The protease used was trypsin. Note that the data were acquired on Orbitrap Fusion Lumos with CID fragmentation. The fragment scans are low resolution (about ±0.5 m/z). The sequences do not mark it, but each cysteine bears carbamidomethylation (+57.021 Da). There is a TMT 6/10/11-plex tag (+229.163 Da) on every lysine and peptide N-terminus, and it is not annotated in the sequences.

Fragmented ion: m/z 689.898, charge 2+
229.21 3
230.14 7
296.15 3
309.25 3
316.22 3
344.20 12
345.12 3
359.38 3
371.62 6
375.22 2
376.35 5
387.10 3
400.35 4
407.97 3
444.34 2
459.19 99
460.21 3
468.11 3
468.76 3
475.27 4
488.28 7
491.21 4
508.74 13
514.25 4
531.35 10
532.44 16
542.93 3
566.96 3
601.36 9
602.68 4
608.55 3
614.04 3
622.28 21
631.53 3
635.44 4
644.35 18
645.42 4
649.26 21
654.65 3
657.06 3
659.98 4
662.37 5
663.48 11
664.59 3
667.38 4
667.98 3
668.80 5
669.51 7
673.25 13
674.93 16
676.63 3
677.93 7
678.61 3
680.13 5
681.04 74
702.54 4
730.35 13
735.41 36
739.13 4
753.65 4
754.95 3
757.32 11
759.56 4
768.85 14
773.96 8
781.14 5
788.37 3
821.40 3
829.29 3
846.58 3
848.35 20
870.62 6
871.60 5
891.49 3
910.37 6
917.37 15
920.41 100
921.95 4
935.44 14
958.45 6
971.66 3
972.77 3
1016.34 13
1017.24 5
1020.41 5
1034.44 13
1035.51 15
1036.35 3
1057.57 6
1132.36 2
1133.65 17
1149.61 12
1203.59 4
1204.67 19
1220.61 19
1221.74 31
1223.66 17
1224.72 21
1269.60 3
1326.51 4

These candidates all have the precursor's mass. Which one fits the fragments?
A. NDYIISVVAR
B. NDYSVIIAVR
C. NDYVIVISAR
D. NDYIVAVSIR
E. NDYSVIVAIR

A, that is, NDYIISVVAR. Compare the matched b and y ions: 16 for A, 10 for B, 8 for C, 10 for D and 10 for E.

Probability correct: 99%
Annotation:
316.22,a(1)
344.20,b(1)
444.34,y(4)
459.19,b(2)
460.21,b(2) isotope
514.25,y(5)-NH3
531.35,y(5)
622.28,b(3)
644.35,y(6)
645.42,y(6) isotope
681.04,p-H2O++
735.41,b(4)
757.32,y(7)
848.35,b(5)
917.37,b(6)-H2O
920.41,y(8)
935.44,b(6)
1016.34,b(7)-H2O
1017.24,b(7)-H2O isotope
1034.44,b(7)
1035.51,y(9)
1036.35,y(9) isotope
1133.65,b(8)
1204.67,b(9)